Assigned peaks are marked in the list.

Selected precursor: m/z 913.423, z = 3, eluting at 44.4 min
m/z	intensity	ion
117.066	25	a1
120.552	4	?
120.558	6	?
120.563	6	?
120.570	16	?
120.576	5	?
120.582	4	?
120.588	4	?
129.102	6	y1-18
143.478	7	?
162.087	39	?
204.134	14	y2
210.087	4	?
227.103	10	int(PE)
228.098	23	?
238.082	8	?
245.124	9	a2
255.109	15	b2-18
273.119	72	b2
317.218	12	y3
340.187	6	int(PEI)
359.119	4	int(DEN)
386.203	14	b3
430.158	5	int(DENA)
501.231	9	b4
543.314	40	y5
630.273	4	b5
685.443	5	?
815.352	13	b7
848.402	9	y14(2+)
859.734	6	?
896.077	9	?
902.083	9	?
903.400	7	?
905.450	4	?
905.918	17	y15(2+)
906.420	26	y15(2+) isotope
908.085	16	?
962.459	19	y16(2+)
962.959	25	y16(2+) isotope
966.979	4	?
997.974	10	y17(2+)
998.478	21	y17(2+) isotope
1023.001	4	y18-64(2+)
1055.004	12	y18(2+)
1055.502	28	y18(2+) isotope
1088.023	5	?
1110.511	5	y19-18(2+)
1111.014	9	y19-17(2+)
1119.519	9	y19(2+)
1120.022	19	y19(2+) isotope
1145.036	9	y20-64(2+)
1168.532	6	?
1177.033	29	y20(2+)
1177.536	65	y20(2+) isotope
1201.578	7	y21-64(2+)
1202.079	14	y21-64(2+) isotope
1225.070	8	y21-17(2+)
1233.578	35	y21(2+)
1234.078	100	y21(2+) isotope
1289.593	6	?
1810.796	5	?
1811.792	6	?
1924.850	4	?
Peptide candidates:
- [Carbamidomethyl]-SQLDENAIDEQESYRNM[Oxidation]VPEIGK [medium, 70%]
Observed mass: 2737.247 Da

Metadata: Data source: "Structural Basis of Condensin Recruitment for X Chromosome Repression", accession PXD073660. organism=Caenorhabditis elegans. Recorded for this sample: treatment: BS3 cross-linking; dose: 0.5 mM BS3; extract: in-gel trypsin digest of cross-linked bands. Digestion of the proteins employed trypsin. MS instrument: Orbitrap Ascend.